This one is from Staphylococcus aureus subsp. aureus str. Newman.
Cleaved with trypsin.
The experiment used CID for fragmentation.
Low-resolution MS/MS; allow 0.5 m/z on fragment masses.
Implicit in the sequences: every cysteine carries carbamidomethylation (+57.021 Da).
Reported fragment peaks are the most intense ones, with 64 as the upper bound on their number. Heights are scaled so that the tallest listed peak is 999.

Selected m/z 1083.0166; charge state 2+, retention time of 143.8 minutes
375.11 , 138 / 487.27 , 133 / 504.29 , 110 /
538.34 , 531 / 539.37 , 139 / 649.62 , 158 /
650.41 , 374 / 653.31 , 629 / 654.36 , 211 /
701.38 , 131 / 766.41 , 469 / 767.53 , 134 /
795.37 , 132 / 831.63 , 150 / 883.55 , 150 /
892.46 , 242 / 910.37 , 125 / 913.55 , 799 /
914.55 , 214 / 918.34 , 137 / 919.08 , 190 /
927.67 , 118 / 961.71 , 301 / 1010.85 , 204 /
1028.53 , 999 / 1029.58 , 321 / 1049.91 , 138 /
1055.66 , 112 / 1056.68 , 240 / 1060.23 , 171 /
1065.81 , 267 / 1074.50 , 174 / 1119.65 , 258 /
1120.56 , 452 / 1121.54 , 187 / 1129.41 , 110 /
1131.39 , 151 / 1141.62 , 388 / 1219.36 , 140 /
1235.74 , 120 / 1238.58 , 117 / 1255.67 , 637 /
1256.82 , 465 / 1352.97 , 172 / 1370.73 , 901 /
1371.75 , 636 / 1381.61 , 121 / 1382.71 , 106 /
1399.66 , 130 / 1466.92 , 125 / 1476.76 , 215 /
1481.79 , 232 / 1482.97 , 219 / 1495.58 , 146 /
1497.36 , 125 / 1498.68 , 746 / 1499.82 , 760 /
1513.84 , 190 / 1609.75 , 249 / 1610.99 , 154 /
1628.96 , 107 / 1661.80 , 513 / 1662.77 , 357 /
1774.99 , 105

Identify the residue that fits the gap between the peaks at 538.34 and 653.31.
Difference 114.97, in line with aspartate (D) (residue mass 115.03).

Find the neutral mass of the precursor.
The value is 2164.019 Da, the product of (m/z − 1.00728) and 2.

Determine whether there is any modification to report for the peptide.
No, none to report.

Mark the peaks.
y4 = 538.34, y5 +D = 653.31, y6 +I = 766.41, y7 +F = 913.55, y8 +D = 1028.53, y9 +L = 1141.62, y10 +N = 1255.67, y11 +D = 1370.73, y12 +Q = 1498.68, y13 +Y = 1661.80, y13++ = 831.63, y14 +L = 1774.99, y15++ +F = 961.71, b4 = 504.29, b6 +YQ = 795.37, b7 +D = 910.37, b11 = 1399.66, y12-NH3 = 1481.79, b4-NH3 = 487.27, b7-H2O = 892.46, b9-NH3 = 1120.56, b11-H2O = 1381.61, b13-H2O = 1609.75, y4 isotope = 539.37, y5 isotope = 654.36, y6 isotope = 767.53, y7 isotope = 914.55, y8 isotope = 1029.58, b9-NH3 isotope = 1121.54, y10 isotope = 1256.82, y11 isotope = 1371.75, b11-H2O isotope = 1382.71, y12-NH3 isotope = 1482.97, y12 isotope = 1499.82, y13 isotope = 1662.77

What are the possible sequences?
QDFLYQDNLDFIDYLSR
Certainty: 0.99

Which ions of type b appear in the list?
b4, b6, b7 and b11.

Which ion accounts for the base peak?
The annotation at m/z 1028.53 is y8, which stands for the last 8 residues (DFIDYLSR), charge 1+.

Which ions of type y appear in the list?
y4, y5, y6, y7, y8, y9, y10, y11, y12, y13, y14 and y15.

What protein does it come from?
S-formylglutathione hydrolase (estA, A0A0H3KFB7), residues 204 to 220.